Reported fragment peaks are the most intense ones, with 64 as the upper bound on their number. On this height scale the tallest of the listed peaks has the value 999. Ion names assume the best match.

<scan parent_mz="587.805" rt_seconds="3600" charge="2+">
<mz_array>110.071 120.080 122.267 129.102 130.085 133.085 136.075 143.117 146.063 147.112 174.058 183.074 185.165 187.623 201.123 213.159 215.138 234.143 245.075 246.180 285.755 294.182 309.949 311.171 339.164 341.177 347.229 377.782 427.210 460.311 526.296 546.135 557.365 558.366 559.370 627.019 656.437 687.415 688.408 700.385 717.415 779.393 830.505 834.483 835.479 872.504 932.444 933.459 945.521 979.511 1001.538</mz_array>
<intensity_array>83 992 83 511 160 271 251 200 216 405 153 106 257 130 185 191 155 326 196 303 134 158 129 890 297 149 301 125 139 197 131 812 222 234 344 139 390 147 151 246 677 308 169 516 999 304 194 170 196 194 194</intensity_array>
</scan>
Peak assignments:
- 147.112: y1+ +K
- 234.143: y2+ +S
- 347.229: y3+ +I
- 559.370: y5+ +LV
- 656.437: y6+ +P
- 872.504: y8+ +DT
- 1001.538: y9+ +E
- 174.058: b1+ +(+42.01)-M
- 129.102: y1-H2O+
- 130.085: y1-NH3+
- 146.063: a1+
Assignment: (+42.01)-MEDTPLVISK, probability 0.98
Modified residues: acetylation on the N-terminus | Elemental formula: C51H87N11O18S | Monoisotopic mass: 1173.5951 Da | Share of listed intensity explained: 23% | Bonds covered: 7 of 9 | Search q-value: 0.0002 | Taxon: Homo sapiens | Observed mass: 1173.595 Da

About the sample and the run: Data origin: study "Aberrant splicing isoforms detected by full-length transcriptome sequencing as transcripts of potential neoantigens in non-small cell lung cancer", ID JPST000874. In terms of species, the sample is from Homo sapiens. Enzyme used for proteolysis: trypsin. Which instrument? Orbitrap Fusion Lumos.